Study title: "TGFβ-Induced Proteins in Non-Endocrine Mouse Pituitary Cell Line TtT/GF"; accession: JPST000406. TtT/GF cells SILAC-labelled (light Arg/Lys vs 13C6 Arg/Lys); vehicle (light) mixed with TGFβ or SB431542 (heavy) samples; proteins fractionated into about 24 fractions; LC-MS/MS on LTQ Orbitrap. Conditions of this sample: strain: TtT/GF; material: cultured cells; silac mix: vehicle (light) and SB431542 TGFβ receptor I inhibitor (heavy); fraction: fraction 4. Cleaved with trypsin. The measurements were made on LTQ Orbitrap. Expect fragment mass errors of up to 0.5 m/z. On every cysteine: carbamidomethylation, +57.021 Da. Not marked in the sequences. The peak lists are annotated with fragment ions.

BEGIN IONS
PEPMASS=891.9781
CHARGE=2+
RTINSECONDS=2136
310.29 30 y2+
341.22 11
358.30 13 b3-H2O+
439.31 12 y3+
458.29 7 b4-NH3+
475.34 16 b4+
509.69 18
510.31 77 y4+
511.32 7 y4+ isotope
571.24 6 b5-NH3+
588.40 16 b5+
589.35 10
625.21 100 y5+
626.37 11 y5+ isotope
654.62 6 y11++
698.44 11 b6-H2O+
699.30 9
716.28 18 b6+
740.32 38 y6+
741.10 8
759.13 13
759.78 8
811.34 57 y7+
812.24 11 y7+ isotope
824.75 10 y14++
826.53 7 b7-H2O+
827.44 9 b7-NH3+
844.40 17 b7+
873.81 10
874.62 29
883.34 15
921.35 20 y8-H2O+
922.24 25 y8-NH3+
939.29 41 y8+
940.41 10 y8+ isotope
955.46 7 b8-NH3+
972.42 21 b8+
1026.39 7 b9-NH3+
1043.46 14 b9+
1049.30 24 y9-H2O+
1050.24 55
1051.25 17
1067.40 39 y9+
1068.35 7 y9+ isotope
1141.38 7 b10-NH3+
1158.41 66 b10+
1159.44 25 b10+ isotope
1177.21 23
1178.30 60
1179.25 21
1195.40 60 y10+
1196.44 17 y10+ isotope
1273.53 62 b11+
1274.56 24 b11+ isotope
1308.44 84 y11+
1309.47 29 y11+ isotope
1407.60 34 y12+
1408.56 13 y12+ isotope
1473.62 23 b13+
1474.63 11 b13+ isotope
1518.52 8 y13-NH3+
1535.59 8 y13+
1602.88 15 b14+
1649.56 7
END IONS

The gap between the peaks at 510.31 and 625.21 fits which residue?
The match is aspartate (D): gap 114.90, residue mass 115.03.

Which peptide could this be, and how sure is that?
K[+6.0201]IQVLQQQADDAEER[+6.0201]
Probability: 99%
Also possible: none in contention

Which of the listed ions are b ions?
b4, b5, b6, b7, b8, b9, b10, b11, b13 and b14.

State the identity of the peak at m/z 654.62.
m/z 654.62 is due to y11++, that is, the last 11 residues (LQQQADDAEER), charge 2+.

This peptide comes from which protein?
Tropomyosin 3, related sequence 7 (Tpm3-rs7, D3Z2H9), residues 13 to 27; it is shared, with other genes numbering 1.

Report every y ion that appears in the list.
y2, y3, y4, y5, y6, y7, y8, y9, y10, y11, y12, y13 and y14.